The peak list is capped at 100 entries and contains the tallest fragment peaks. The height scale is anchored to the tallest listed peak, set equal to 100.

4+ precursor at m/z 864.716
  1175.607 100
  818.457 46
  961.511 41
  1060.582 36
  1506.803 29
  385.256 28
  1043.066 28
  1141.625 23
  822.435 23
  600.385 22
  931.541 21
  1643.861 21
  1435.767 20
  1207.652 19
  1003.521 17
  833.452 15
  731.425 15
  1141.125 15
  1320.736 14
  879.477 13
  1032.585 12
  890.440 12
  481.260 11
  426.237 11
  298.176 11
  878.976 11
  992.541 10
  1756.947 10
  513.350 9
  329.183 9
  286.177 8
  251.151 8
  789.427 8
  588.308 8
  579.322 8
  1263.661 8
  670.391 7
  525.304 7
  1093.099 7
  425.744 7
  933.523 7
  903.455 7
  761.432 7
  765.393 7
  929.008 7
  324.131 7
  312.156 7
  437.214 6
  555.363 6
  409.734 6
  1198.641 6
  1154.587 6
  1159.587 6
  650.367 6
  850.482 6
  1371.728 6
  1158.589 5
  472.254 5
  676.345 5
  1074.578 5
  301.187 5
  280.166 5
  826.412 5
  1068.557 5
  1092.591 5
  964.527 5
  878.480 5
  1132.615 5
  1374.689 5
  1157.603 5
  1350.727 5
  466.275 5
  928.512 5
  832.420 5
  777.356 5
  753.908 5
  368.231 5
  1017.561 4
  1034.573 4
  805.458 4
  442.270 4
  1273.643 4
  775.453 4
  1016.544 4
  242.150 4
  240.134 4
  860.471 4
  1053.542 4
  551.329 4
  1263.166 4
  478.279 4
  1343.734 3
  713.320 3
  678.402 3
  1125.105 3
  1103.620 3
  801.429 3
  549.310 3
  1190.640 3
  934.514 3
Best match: TALLRDYQVDPVTGAVLHADLFEISMSKPIR (near certain, 99%)
Modifications: none | Calculated monoisotopic mass: 3454.8283 Da | Bond coverage: 24 of 30 | Protein's organism: Nitrospira moscoviensis | Precursor neutral mass: 3454.835 Da | Residues whose order the peaks leave open: T1-L3, L4-R5, G14-A15, P29-R31
Identified fragments:
| m/z | ion |
|---|---|
| 251.151 | int LH |
| 280.166 | int PVT-H2O |
| 286.177 | b3 |
| 298.176 | int PVT |
| 312.156 | int VDP |
| 324.131 | int HAD |
| 329.183 | int VTGA |
| 368.231 | y3-NH3 |
| 385.256 | y3 |
| 409.734 | y7++ |
| 426.237 | int PVTGA |
| 437.214 | int LHAD |
| 466.275 | y8++ |
| 472.254 | b8-H2O++ |
| 481.260 | b8++ |
| 513.350 | y4 |
| 525.304 | int PVTGAV |
| 555.363 | b5 |
| 588.308 | b10++ |
| 600.385 | y5 |
| 670.391 | b6 |
| 731.425 | y6 |
| 753.908 | y13++ |
| 801.429 | y7-NH3 |
| 805.458 | a7 |
| 818.457 | y7 |
| 822.435 | y14++ |
| 833.452 | b7 |
| 878.976 | y15++ |
| 879.477 | y15++ isotope |
| 928.512 | y16++ |
| 929.008 | y16++ isotope |
| 931.541 | y8 |
| 933.523 | a8 |
| 961.511 | b8 |
| 992.541 | y18++ |
| 1032.585 | a9 |
| 1043.066 | y19++ |
| 1060.582 | b9 |
| 1068.557 | b20++ |
| 1092.591 | y20++ |
| 1093.099 | y20++ isotope |
| 1125.105 | b21++ |
| 1132.615 | y21-NH3++ |
| 1141.125 | y21++ |
| 1141.625 | y21++ isotope |
| 1157.603 | b10-H2O |
| 1158.589 | b10-NH3 |
| 1159.587 | b10-NH3 isotope |
| 1175.607 | b10 |
| 1198.641 | b22++ |
| 1207.652 | y10 |
| 1263.166 | b23++ |
| 1263.661 | b23++ isotope |
| 1320.736 | y11 |
| 1343.734 | a12 |
| 1371.728 | b12 |
| 1435.767 | y12 |
| 1506.803 | y13 |
| 1643.861 | y14 |
| 1756.947 | y15 |

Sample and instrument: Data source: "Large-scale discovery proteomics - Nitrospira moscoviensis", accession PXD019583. Source organism: Nitrospira moscoviensis. The protease used was trypsin. Mass spectrometer: Q Exactive.